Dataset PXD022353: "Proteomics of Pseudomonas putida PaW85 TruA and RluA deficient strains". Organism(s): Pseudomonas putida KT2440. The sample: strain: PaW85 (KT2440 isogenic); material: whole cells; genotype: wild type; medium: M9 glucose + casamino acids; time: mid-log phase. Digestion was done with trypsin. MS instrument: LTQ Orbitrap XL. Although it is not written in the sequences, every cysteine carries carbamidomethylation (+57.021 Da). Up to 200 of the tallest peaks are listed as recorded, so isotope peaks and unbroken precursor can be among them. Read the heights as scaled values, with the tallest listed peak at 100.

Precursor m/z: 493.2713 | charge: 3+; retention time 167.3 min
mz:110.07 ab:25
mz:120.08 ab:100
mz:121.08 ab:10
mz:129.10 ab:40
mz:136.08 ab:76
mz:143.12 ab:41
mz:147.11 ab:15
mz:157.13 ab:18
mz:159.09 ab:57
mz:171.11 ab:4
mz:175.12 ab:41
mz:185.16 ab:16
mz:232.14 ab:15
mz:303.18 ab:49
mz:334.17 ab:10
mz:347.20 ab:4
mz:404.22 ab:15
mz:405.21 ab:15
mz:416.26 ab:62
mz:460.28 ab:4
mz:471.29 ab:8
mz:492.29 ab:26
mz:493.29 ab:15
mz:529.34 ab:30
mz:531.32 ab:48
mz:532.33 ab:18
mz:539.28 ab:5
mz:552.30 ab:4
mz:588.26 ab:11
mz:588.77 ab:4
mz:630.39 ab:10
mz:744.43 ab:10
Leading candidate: GLYAITDSQLLAGR (99%)
Modified residues: none
Calculated mass: 1476.7936 Da
Precursor mass error: -1.1 ppm
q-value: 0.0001
From protein: Thiamine-phosphate synthase (thiE, Q88DP1)
Measured neutral mass: 1476.792 Da
Ion assignments: 136.08 -> imm. Y, 416.26 -> y4+, 303.18 -> y3+, 143.12 -> a2+, 175.12 -> y1+, 529.34 -> y5+, 232.14 -> y2+, 405.21 -> b4+, 744.43 -> y7+, 334.17 -> b3+, 171.11 -> b2+